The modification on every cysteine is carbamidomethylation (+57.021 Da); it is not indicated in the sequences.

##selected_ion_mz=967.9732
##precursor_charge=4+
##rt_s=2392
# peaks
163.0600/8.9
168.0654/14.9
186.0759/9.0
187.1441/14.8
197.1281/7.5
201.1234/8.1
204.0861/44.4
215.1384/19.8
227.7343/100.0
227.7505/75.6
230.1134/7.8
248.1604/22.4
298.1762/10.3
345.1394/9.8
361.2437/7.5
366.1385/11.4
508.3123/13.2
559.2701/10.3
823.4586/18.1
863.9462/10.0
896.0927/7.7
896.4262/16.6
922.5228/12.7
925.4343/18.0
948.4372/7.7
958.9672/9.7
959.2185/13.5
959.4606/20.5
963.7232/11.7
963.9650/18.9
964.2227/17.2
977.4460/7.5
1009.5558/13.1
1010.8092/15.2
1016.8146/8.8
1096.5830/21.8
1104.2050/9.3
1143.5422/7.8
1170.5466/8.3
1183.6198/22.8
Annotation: 248.16 -> y2 | 361.24 -> y3 | 508.31 -> y4 | 823.46 -> y7 | 922.52 -> y8 | 1009.56 -> y9 | 1096.58 -> y10 | 1183.62 -> y11 | 1104.21 -> y30^3 | 215.14 -> b2 | 559.27 -> b5 | 896.09 -> b24^3 | 197.13 -> b2-18 | 298.18 -> b3-18 | 187.14 -> a2 | 963.72 -> parent-17^4 | 345.14 -> int. TQD | 896.43 -> b24^3 M+1
Rank 1: ITTQDPSSEVNEHLPQHSSQVEEISSSVDSLFITK
Certainty: 90%
Modifications: none
Theoretical neutral mass: 3867.8650 Da
Precursor mass error: -0.3 ppm
Intensity explained: 36%
Backbone bonds with an ion: 10 of 34
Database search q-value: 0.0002
Observed mass: 3867.864 Da

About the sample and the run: Digestion protease: trypsin. MS2 fragmentation method: HCD.